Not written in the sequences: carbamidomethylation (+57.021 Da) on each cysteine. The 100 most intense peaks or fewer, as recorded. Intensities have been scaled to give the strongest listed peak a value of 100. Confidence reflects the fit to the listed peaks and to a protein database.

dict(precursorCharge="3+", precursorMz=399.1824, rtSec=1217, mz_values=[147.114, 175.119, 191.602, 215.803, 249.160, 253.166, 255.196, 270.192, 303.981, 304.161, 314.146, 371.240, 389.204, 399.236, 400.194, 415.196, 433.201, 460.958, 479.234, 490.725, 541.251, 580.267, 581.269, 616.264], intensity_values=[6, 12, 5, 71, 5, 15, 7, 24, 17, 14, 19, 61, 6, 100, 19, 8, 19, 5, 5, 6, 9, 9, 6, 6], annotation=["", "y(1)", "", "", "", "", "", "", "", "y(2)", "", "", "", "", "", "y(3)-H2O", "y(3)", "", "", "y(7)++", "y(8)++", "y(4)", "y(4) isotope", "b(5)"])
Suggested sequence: NTRDEFEER
Match confidence: very strong
Mods: none; Elemental formula: C48H74N16O20; Theoretical neutral mass: 1194.5265 Da; Bonds covered: 6 of 8; Protein match: Eukaryotic translation initiation factor 5B (EIF5B, F1N6Y7); Position in protein: 781-789; Protein's organism: Bos taurus; Observed mass: 1194.525 Da; Residues the ladder does not order: R3-E5

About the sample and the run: The sample is from Bos taurus. Recorded for this sample: material: hypothalamic arcuate nucleus. The sample was digested using trypsin. Instrument and fragmentation method: Q Exactive HF, HCD.